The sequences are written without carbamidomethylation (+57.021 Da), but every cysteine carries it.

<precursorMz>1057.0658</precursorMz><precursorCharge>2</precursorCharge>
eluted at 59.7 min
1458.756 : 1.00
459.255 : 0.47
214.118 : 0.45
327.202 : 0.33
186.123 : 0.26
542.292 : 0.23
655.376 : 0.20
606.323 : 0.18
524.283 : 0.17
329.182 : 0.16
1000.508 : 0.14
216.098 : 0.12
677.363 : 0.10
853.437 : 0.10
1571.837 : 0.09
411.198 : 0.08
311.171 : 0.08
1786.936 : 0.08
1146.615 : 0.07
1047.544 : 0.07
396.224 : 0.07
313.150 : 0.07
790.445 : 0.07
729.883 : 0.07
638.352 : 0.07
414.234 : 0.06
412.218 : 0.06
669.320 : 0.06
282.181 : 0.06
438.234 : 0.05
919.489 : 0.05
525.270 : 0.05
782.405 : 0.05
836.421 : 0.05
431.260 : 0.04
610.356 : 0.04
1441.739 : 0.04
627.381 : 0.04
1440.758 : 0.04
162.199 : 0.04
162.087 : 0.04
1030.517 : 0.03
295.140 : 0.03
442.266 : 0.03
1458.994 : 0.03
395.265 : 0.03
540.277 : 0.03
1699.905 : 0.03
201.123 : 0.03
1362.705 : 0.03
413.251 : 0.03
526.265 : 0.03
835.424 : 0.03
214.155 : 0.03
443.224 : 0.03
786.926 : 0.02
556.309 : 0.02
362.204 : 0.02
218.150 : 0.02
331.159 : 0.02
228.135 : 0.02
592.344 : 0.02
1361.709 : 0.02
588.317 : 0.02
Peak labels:
y2 218.150
y4 362.204
y5 459.255
y6 606.323
y7 677.363
y8 790.445
y9 919.489
y10 1047.544
y10(2+) 524.283
y11 1146.615
y13 1361.709
y14 1458.756
y14(2+) 729.883
y15 1571.837
y16 1699.905
y17 1786.936
b2 214.118
b3 327.202
b4 414.234
b5 542.292
b6 655.376
y2-17 201.123
y6-18 588.317
y10-17 1030.517
y14-18 1440.758
y14-17 1441.739
b4-18 396.224
b5-17 525.270
b6-17 638.352
a2 186.123
a6 627.381
int SQ 216.098
int QV 228.135
int PSQ-18 295.140
int ISQ-18 311.171
int PSQ 313.150
int ISQ 329.182
int PSQV 412.218
int ISQI 442.266
int SQVQ 443.224
int PSQVQ 540.277
int PSQVQE 669.320
y13 isotope 1362.705
Interpretation: NVISQIPSQVQELAFPGSAK
Assignment confidence: 99%
Modified residues: none
Calculated monoisotopic mass: 2112.1215 Da
Precursor error: -2.1 ppm
Peptide ends: one end was not made by the enzyme
Order taken from the database: N1-V2, S8-Q9, G17-S18, A19-K20

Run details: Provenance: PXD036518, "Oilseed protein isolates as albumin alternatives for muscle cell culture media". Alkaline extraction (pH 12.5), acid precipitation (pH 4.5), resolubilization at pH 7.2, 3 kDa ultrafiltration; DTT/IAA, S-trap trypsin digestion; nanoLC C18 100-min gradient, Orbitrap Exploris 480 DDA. Sample details: organism: Glycine max; material: soybean protein isolate; extract: alkaline extraction, acid precipitation, soluble at pH 7.2, ultrafiltration 3 kDa. Proteins were digested with trypsin. MS/MS on Orbitrap Exploris 480, fragmentation by HCD.